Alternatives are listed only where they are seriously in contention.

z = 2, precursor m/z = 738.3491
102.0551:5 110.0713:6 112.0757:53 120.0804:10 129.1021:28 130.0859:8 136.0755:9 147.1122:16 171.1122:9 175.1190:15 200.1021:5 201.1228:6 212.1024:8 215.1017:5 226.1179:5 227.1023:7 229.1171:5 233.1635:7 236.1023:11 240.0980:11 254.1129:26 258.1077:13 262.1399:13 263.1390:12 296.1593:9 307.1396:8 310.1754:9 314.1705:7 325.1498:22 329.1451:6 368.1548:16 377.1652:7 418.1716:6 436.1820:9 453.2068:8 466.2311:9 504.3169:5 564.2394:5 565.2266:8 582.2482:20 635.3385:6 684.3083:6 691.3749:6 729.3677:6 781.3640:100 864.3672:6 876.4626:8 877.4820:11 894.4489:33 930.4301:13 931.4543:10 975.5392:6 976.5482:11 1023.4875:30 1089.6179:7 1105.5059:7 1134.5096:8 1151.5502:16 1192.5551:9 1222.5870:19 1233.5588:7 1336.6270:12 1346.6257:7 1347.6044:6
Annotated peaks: 175.12 y1 +R, 684.31 y5, 781.36 y6 +P, 894.45 y7 +L, 1023.49 y8 +E, 1151.55 y9 +Q, 1222.59 y10 +A, 1336.63 y11 +N, 254.11 b2 +(ac)-PN, 325.15 b3 +A, 453.21 b4 +Q, 582.25 b5 +E, 1134.51 y9-NH3, 236.10 b2-H2O, 307.14 b3-H2O, 436.18 b4-NH3, 564.24 b5-H2O, 565.23 b5-NH3, 112.08 a1, 226.12 a2, 200.10 int(AQ), 240.10 int(QE-H2O), 258.11 int(QE), 329.15 int(AQE), 102.06 Imm-E, 136.08 Imm-Y
Peptide matches:
* (ac)-PNAQELPSMYQR: 99%
Modifications: acetylation on the N-terminus; Theoretical neutral mass: 1474.6875 Da; Bond coverage: 8 of 11; Taxon: Homo sapiens

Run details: Biological source: Homo sapiens. The sample: material: cultured cells; medium: RPMI 1640 with 10% fetal calf serum. Protease: trypsin. Ion dissociation was performed by HCD.